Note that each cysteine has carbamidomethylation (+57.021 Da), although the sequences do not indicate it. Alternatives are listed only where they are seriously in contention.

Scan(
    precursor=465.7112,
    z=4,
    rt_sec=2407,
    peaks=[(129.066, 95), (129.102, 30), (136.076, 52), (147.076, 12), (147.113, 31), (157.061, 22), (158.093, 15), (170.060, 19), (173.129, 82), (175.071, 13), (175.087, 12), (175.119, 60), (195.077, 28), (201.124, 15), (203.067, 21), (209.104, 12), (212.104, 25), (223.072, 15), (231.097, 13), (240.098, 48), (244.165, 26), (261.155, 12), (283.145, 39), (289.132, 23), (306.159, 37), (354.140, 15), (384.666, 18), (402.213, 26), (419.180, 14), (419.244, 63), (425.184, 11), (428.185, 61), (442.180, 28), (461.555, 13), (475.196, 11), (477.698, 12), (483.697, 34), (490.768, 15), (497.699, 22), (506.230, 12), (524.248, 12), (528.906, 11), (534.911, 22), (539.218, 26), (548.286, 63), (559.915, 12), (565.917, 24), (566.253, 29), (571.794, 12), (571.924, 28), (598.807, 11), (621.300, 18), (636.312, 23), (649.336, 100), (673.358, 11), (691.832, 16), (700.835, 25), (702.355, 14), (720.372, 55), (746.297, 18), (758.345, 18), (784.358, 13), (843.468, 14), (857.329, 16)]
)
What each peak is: {"y1": 175.119, "y2": 306.159, "y3": 419.244, "y4": 548.286, "y5": 649.336, "y6": 720.372, "y9^2+": 571.794, "y10^2+": 636.312, "y11^2+": 700.835, "y12^2+": 758.345, "y13^3+": 534.911, "y1-17": 158.093, "y2-17": 289.132, "y3-17": 402.213, "y6-18": 702.355, "y11-18^2+": 691.832, "b2-18": 240.098, "b7-17": 857.329}
Best match: EQSDEEREHATELMR
Probability: 0.99
Molecular formula: C73H118N24O31S; Share of listed intensity explained: 37%; From protein: Ferritin (ftn-2, Q9TYS3); Measured neutral mass: 1858.816 Da; Order not shown by the fragments: E1-Q2, R7-H9

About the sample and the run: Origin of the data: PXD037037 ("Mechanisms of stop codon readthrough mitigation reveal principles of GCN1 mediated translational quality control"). Organisms in this study: Caenorhabditis elegans and Homo sapiens. Digestion was done with trypsin. Run on Q Exactive HF, fragmented with HCD.